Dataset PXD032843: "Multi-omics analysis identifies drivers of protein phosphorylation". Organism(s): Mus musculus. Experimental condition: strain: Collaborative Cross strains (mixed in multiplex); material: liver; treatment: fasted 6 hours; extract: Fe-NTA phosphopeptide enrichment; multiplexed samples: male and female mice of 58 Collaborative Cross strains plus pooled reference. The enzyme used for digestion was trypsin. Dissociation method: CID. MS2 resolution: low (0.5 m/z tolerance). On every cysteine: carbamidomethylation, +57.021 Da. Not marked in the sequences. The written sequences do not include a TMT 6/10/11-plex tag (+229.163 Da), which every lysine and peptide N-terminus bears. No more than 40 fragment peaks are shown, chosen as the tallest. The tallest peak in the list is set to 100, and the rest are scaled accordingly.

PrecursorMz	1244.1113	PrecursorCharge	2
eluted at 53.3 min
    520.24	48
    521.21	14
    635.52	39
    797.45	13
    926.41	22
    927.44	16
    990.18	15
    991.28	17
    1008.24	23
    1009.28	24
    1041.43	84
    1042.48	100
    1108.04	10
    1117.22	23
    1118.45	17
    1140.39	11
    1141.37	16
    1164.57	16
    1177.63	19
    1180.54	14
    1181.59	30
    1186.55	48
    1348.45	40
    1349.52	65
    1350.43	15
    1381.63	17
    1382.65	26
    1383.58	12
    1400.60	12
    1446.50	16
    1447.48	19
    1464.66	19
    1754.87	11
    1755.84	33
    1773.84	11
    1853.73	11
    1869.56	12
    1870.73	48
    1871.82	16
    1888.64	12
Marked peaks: b5 at 1041.43; y3 at 520.24; y11-H3PO4 at 1348.45; y4 at 635.52; y7 at 1008.24; b4 at 926.41; b9-H3PO4 at 1381.63; y7-NH3 at 991.28; y11 at 1446.50; b4 M+1 at 927.44; y3 M+1 at 521.21; b7-NH3 at 1180.54; b3 at 797.45; b6 at 1140.39; b12-H3PO4 at 1754.87
Ranking: {"PKIEDVGS(ph)DEEDDSGK": "very likely"}
Mods: phosphorylation on S8
Formula: C93[13C]12H171N21[15N]3O42P
Bonds covered: 7 of 15